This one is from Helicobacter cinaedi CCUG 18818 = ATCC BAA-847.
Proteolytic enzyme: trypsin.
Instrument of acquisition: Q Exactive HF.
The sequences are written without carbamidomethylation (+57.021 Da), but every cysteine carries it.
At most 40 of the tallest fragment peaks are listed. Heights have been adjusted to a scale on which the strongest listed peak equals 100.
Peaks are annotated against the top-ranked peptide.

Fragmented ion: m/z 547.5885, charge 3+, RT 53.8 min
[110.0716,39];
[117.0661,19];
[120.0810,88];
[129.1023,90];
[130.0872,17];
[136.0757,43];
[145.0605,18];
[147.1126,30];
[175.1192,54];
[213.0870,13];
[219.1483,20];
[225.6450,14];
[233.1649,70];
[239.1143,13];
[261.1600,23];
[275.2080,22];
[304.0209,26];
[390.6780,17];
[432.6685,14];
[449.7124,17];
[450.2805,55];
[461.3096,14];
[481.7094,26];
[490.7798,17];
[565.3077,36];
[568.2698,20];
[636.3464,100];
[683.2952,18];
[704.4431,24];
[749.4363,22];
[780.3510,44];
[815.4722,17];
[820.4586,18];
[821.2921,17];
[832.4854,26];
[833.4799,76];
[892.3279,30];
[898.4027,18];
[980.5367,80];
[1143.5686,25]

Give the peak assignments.
175.12 (y1 +R), 450.28 (y3 +FK), 225.65 (y3^2+), 565.31 (y4 +D), 636.35 (y5 +A), 749.44 (y6 +I), 820.46 (y7 +A), 1143.57 (y9 +YC), 145.06 (b2 +SG), 821.29 (b7), 892.33 (b8 +A), 117.07 (a2), 239.11 (int. TH), 110.07 (Imm-H), 120.08 (Imm-F), 136.08 (Imm-Y)

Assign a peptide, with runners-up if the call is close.
SGN(+0.98)THYCAIADFKR (fairly confident, 95%)

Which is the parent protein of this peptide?
GMP synthase [glutamine-hydrolyzing] (guaA, A0AAI8MMW1), residues 155 to 168.

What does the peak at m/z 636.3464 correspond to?
At m/z 636.3464 the ion is y5, which denotes the last 5 residues (ADFKR), charge 1+.